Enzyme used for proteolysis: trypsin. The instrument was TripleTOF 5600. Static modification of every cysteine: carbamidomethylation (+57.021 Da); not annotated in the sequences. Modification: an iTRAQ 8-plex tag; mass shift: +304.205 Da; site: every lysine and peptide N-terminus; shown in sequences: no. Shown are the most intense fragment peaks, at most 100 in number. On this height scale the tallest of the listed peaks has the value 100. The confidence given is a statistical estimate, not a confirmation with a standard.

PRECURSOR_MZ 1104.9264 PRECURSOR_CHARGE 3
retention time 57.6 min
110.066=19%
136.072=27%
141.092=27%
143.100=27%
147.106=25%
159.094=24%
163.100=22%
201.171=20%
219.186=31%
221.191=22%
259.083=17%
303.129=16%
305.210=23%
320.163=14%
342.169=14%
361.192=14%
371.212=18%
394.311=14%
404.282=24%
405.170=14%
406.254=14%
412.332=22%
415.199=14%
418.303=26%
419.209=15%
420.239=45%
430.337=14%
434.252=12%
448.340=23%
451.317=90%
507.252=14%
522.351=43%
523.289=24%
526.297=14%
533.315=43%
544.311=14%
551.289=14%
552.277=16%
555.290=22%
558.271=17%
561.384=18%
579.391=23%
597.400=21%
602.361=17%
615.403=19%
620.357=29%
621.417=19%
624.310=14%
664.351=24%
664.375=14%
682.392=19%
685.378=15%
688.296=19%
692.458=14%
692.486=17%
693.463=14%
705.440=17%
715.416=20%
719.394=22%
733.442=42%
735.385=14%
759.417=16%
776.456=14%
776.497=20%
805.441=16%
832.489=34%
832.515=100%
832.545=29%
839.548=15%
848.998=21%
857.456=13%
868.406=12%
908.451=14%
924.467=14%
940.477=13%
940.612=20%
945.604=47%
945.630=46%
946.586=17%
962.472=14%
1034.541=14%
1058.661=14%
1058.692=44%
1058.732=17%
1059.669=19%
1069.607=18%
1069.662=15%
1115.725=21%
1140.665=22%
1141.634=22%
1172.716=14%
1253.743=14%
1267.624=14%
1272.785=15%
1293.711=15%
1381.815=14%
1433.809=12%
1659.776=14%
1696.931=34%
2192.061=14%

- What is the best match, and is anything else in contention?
  1. LDSLVIIGGVTSNTDAAQLAETFAVAK - 0.99

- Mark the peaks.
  {"303.129": "int. TSN", "320.163": "int. TFA", "418.303": "b1", "451.317": "y1", "522.351": "y2", "533.315": "b2", "620.357": "b3", "621.417": "y3", "682.392": "y10-H2O++", "692.458": "y4", "705.440": "a4", "715.416": "b4-H2O", "733.442": "b4", "832.515": "b5", "945.604": "b6", "1058.661": "b7", "1069.607": "y7", "1140.665": "y8", "1172.716": "b9", "1253.743": "y9", "1381.815": "y10"}

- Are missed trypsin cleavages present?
  None were missed.